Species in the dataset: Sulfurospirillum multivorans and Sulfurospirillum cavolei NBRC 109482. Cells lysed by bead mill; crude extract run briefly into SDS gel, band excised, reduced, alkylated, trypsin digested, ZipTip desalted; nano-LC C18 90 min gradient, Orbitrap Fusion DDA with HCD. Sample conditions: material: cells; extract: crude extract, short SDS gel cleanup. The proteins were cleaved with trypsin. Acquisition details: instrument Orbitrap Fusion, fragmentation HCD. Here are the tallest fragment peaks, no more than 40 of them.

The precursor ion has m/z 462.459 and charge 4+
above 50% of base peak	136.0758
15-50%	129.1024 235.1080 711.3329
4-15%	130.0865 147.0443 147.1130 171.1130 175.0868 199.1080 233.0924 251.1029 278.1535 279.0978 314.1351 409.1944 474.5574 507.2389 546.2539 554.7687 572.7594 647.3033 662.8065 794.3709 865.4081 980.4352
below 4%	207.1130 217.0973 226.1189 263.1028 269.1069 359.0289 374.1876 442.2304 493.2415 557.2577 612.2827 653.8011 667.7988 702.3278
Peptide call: YDFPTDKDAFTHMMK - 99%
Modified residues: none
Calculated mass: 1845.8066 Da
Bond coverage: 13 of 14
Source protein: Membrane protein (SMUL_0707, A0AA86AJT3)
Position in protein: 208-222
Measured neutral mass: 1845.807 Da
Peak assignments: 136.0758 imm. Y; 235.1080 int DF-CO; 711.3329 y12^2; 129.1024 y1-H2O; 474.5574 y12^3; 662.8065 y11^2; 251.1029 a2; 147.1130 y1; 409.1944 y3; 647.3033 y5; 980.4352 y8; 279.0978 b2; 278.1535 y2; 546.2539 y4; 130.0865 y1-NH3; 171.1130 int PT-CO; 865.4081 y7; 794.3709 y6; 314.1351 int PTD; 554.7687 y9^2; 199.1080 int PT; 612.2827 y10^2; 702.3278 y12-H2O^2; 557.2577 int PTDKD; 263.1028 int DF; 269.1069 int HM; 442.2304 int PTDK; 653.8011 y11-H2O^2